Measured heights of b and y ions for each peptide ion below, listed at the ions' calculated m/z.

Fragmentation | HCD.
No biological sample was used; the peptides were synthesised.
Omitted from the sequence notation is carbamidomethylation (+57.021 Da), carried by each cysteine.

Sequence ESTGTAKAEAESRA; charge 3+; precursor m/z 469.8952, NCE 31
217.08: 10 "b2"
246.16: 3 "y2"
267.14: 11 "y5++"
333.19: 53 "y3"
431.22: 29 "y8++"
462.23: 44 "y4"
466.74: 38 "y9++"
517.27: 36 "y10++"
533.27: 67 "y5"
545.78: 100 "y11++"
596.30: 52 "y12++"
639.82: 20 "y13++"
662.31: 45 "y6"
733.35: 77 "y7"
861.44: 13 "y8"
932.48: 7 "y9"

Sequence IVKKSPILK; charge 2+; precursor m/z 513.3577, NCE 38
147.11: 91 "y1"
213.16: 24 "b2"
260.20: 50 "y2"
407.28: 56 "y7++"
470.33: 39 "y4"
557.37: 47 "y5"
685.46: 63 "y6"
813.56: 100 "y7"
912.62: 25 "y8"

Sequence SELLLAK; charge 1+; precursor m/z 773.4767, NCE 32
147.11: 7 "y1"
217.08: 29 "b2"
218.15: 15 "y2"
330.17: 100 "b3"
331.23: 32 "y3"
443.25: 54 "b4"
444.32: 17 "y4"
556.33: 13 "b5"
557.40: 8 "y5"
627.37: 3 "b6"

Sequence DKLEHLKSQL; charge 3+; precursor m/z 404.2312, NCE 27
132.10: 94 "y1"
244.13: 26 "b2"
260.16: 6 "y2"
312.16: 72 "b5++"
347.19: 12 "y3"
357.21: 11 "b3"
363.22: 52 "y6++"
368.70: 8 "b6++"
427.74: 21 "y7++"
432.75: 11 "b7++"
475.29: 41 "y4"
476.27: 47 "b8++"
484.28: 100 "y8++"
486.26: 24 "b4"
540.30: 73 "b9++"
548.33: 10 "y9++"
588.37: 44 "y5"
623.31: 40 "b5"
725.43: 10 "y6"
736.40: 23 "b6"
854.47: 6 "y7"
864.49: 5 "b7"

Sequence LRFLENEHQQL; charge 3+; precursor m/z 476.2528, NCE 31
132.10: 63 "y1"
270.19: 52 "b2"
417.26: 88 "b3"
520.27: 69 "b8++"
530.34: 100 "b4"
584.30: 88 "b9++"
648.33: 31 "b10++"
659.39: 48 "b5"
773.43: 21 "b6"
902.47: 71 "b7"
1039.53: 29 "b8"

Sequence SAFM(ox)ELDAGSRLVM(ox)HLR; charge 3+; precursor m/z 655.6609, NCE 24
159.08: 21 "b2"
306.14: 21 "b3"
453.18: 21 "b4"
542.81: 16 "y9++"
578.32: 47 "y10++"
635.84: 47 "y11++"
692.38: 53 "y12++"
756.90: 100 "y13++"
830.42: 100 "y14++"
903.95: 68 "y15++"

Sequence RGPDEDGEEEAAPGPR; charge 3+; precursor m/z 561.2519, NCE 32
175.12: 4 "y1"
213.63: 31 "y4++"
214.13: 7 "b2"
249.15: 4 "y5++"
272.17: 4 "y2"
329.19: 10 "y3"
426.25: 100 "y4"
428.68: 4 "b8++"
493.20: 8 "b9++"
497.28: 31 "y5"
555.25: 13 "b5"
557.72: 11 "b10++"
568.32: 45 "y6"
593.24: 4 "b11++"
670.28: 21 "b6"
697.36: 27 "y7"
727.30: 24 "b7"
754.32: 3 "b15++"
826.41: 15 "y8"
856.34: 49 "b8"
985.39: 29 "b9"
1114.43: 13 "b10"
1185.47: 4 "b11"
1256.50: 2 "b12"

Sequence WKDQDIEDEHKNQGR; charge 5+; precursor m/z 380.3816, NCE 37
158.09: 16 "b2++"
175.12: 35 "y1"
232.14: 48 "y2"
301.67: 10 "y5++"
337.15: 3 "b5++"
360.20: 32 "y3"
370.20: 52 "y6++"
430.21: 3 "b3"
434.72: 6 "y7++"
458.21: 6 "b7++"
474.24: 100 "y4"
492.24: 13 "y8++"
556.76: 10 "y9++"
602.34: 94 "y5"
613.30: 6 "y10++"
739.40: 13 "y6"
983.47: 3 "y8"

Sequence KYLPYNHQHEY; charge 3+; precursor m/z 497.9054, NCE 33
182.08: 59 "y1"
292.17: 6 "b2"
311.12: 4 "y2"
357.15: 5 "y5++"
405.25: 18 "b3"
414.18: 4 "y6++"
448.18: 23 "y3"
458.74: 3 "b7++"
495.71: 7 "y7++"
502.30: 7 "b4"
522.77: 1 "b8++"
544.23: 100 "y8++"
576.24: 9 "y4"
591.30: 6 "b9++"
600.78: 16 "y9++"
665.37: 5 "b5"
682.31: 5 "y10++"
713.30: 14 "y5"
827.34: 16 "y6"
916.47: 4 "b7"
990.41: 12 "y7"
1044.53: 4 "b8"
1087.46: 24 "y8"

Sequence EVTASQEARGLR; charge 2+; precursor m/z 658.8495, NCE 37
175.12: 100 "y1"
229.12: 64 "b2"
288.20: 4 "y2"
330.17: 28 "b3"
345.22: 36 "y3"
401.20: 4 "b4"
415.24: 4 "y7++"
458.75: 16 "y8++"
494.27: 20 "y9++"
544.79: 56 "y10++"
572.36: 20 "y5"
594.33: 60 "y11++"
701.41: 8 "y6"
829.46: 8 "y7"
916.50: 16 "y8"
972.47: 8 "b9"
987.53: 12 "y9"
1088.58: 16 "y10"
1142.58: 16 "b11"

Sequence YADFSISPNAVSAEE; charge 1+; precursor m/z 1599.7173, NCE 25
435.17: 3 "y4"
534.24: 3 "y5"
584.24: 5 "b5"
697.32: 5 "b6"
784.35: 12 "b7"
816.37: 100 "y8"
903.41: 60 "y9"
995.45: 4 "b9"
1016.49: 4 "y10"
1066.48: 15 "b10"
1103.52: 5 "y11"
1165.55: 27 "b11"
1252.58: 6 "b12"
1323.62: 6 "b13"
1452.66: 5 "b14"

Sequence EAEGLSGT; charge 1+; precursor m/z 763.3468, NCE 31
201.09: 100 "b2"
330.13: 31 "b3"
377.20: 12 "y4"
387.15: 79 "b4"
500.24: 42 "b5"
563.27: 17 "y6"
587.27: 25 "b6"

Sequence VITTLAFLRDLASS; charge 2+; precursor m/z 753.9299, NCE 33
106.05: 8 "y1"
193.08: 42 "y2"
213.16: 100 "b2"
264.12: 4 "y3"
314.21: 23 "b3"
415.26: 17 "b4"
528.34: 6 "b5"
565.83: 4 "b10++"
599.38: 6 "b6"
648.33: 23 "y6"
746.44: 1 "b7"
761.42: 24 "y7"
908.48: 53 "y8"
979.52: 97 "y9"
1015.63: 4 "b9"
1092.60: 30 "y10"
1130.66: 16 "b10"
1193.65: 25 "y11"
1243.74: 10 "b11"
1294.70: 62 "y12"
1314.78: 17 "b12"
1407.78: 2 "y13"